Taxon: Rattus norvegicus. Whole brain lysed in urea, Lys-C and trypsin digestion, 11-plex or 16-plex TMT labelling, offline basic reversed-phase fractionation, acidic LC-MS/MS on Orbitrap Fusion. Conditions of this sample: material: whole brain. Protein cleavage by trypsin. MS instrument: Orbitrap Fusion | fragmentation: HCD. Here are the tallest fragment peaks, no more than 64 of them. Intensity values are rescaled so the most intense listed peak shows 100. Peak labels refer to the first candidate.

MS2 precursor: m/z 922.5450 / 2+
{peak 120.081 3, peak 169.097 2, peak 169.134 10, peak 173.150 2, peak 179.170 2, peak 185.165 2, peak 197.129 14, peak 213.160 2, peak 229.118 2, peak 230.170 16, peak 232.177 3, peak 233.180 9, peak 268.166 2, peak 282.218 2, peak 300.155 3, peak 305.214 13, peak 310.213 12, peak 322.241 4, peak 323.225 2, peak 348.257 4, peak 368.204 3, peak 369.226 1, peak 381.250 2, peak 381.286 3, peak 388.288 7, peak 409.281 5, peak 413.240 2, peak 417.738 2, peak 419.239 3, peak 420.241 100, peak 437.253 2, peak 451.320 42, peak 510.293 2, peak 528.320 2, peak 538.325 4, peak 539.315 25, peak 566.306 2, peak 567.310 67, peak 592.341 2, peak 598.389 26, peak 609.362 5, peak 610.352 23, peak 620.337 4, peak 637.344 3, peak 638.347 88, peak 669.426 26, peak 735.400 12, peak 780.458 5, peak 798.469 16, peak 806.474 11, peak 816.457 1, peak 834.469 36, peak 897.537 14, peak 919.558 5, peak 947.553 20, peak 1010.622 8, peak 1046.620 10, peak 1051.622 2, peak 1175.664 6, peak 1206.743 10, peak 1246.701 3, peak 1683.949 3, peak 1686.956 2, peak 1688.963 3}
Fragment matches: 451.320 is y1 +K(tmtpro), 598.389 is y2 +F, 669.426 is y3 +A, 798.469 is y4 +E, 897.537 is y5 +V, 1010.622 is y6 +I, 1206.743 is y8 +PV, 420.241 is b1 +(tmtpro)-D, 567.310 is b2 +F, 638.347 is b3 +A, 735.400 is b4 +P, 834.469 is b5 +V, 947.553 is b6 +I, 1046.620 is b7 +V, 1175.664 is b8 +E, 1246.701 is b9 +A, 780.458 is y4-H2O, 620.337 is b3-H2O, 816.457 is b5-H2O, 539.315 is a2, 610.352 is a3, 806.474 is a5, 919.558 is a6, 169.097 is int(AP), 169.134 is int(PV-CO), 185.165 is int(VI-CO), 197.129 is int(PV), 213.160 is int(VI), 229.118 is int(VE), 268.166 is int(APV), 300.155 is int(VEA), 310.213 is int(PVI), 381.250 is int(APVI), 409.281 is int(PVIV), 413.240 is int(IVEA), 538.325 is int(PVIVE), 609.362 is int(PVIVEA), 120.081 is Imm-F, 305.214 is tag ion
Candidate: (tmtpro)-DFAPVIVEAFK(tmtpro) [99%]
Modifications: a TMTpro tag on the N-terminus and a TMTpro tag on K11 | Chemical formula: C76[13C]14H140N14[15N]4O22 | Monoisotopic mass: 1843.0741 Da | Precursor error: +0.7 ppm | Explained intensity: 88% | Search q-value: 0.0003 | Protein: Regulation of nuclear pre-mRNA domain-containing protein 1A (RGD1307374_predicted, A6J2K6) | Taxon: Rattus norvegicus